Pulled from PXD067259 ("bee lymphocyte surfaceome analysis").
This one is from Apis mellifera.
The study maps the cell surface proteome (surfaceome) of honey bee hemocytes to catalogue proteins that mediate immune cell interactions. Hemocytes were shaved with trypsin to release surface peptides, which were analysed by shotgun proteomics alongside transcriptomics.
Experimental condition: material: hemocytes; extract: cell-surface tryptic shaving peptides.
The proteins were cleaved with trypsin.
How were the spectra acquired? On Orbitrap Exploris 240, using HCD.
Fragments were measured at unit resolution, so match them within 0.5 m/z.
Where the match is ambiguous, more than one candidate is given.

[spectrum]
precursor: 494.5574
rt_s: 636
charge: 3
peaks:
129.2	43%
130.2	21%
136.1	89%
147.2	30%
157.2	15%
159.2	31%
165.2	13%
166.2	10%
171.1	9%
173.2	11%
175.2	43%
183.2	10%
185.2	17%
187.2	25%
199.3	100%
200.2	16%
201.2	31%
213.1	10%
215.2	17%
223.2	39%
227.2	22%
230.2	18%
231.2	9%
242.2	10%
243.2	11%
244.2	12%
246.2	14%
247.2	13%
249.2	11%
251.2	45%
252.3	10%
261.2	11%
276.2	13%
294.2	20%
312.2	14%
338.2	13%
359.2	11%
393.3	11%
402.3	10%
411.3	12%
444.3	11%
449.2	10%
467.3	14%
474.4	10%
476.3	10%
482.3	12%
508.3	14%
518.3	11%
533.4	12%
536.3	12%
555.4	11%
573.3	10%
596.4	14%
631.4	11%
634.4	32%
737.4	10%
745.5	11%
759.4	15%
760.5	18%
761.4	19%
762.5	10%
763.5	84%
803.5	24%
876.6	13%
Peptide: HLSESQYEDVM(ox)K
Est. probability: 99%
Next best: none
Modified residues: oxidation on M11; Elemental formula: C62H96N16O24S; Precursor error: -0.0 ppm; Share of listed intensity explained: 28%; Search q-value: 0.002; Measured neutral mass: 1480.650 Da
Annotated peaks: {"129.2": "y(1)-H2O", "136.1": "Imm-Y", "147.2": "y(1)", "223.2": "a(2)", "251.2": "b(2)", "276.2": "y(2)-H2O", "294.2": "y(2)", "338.2": "b(3)", "393.3": "y(3)", "449.2": "b(4)-H2O", "467.3": "b(4)", "508.3": "y(4) or y(8)(2+)", "536.3": "b(5)-H2O or b(9)-H2O(2+)"}